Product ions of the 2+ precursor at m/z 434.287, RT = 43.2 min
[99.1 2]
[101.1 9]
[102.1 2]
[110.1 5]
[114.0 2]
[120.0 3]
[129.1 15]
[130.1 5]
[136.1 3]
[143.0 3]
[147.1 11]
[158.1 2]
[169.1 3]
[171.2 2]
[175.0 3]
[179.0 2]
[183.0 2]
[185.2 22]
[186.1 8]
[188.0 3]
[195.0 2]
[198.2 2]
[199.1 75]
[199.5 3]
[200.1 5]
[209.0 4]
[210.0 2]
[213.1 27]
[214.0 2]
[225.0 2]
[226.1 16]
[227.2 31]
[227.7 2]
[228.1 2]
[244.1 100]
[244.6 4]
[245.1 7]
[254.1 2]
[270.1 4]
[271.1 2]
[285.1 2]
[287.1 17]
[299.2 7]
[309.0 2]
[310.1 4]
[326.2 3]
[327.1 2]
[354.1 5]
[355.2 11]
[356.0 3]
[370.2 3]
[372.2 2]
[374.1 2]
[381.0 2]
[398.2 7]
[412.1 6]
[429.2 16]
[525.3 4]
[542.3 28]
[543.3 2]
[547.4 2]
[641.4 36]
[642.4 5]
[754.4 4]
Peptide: IIKTAPPK (highly likely)
Modified residues: none | Cleavages seen: 6 of 7 | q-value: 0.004 | Measured neutral mass: 866.559 Da | Specificity: one end was not made by the enzyme | Order not fixed by the main ion series: A5-P6
Explained peaks: 129.1 is y1-H2O, 147.1 is y1, 199.1 is a2, 209.0 is b2-H2O, 226.1 is y2-H2O, 227.2 is b2, 244.1 is y2, 355.2 is b3, 356.0 is b3 13C, 412.1 is y4, 641.4 is y6, 642.4 is y6 13C, 754.4 is y7

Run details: The peptides result from digestion with trypsin. Peptide fragmentation: HCD. The fragment scans are low resolution (about ±0.5 m/z).